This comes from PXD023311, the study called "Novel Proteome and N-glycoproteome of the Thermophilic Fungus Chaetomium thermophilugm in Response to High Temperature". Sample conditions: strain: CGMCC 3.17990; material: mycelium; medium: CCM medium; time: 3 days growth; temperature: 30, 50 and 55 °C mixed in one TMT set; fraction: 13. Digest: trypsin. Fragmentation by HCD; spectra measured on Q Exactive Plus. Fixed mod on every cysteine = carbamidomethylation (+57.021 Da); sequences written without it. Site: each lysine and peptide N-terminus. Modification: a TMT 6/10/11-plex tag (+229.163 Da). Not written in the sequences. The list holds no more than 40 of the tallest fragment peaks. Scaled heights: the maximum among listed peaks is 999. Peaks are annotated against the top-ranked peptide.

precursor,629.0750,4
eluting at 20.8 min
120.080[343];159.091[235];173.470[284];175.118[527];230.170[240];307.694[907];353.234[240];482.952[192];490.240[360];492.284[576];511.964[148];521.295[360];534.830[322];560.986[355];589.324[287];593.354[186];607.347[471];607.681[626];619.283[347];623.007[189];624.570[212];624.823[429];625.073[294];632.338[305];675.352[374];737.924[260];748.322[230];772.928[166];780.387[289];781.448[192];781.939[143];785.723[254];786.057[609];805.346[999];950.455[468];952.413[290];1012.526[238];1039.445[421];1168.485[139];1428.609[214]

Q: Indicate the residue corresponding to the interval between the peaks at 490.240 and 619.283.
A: Spacing 129.043 -> glutamate (E), residue mass 129.043.

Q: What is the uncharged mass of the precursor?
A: Neutral mass: 2512.271 Da; formula: (m/z − 1.00728) × 4.

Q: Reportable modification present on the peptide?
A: No modifications to list.

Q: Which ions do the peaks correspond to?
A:
175.118	y1 +R
490.240	y3 +WE
619.283	y4 +E
748.322	y5 +E
805.346	y6 +G
952.413	y7 +F
1039.445	y8 +S
1168.485	y9 +E
1428.609	y11 +PY
950.455	y13^2+ +NK
307.694	b3^2+ +RLD
737.924	b8^2+
492.284	b8^3+
521.295	b9^3+ +S
589.324	b11^3+ +FG
632.338	b12^3+ +E
1012.526	b13^2+ +E
675.352	b13^3+
780.387	b15^3+ +WE
534.830	b5-NH3^2+
772.928	b9-NH3^2+
624.570	p-H2O^4+
624.823	p-NH3^4+
120.080	immonium F
159.091	immonium W
230.170	cleaved tag
625.073	p-NH3^4+ isotope

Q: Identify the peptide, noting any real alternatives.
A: RLDNKPYESFGEEWER
Probability: 99%

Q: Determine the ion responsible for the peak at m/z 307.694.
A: Peak m/z 307.694 -> b3^2+: the first 3 residues (RLD), charge 2+.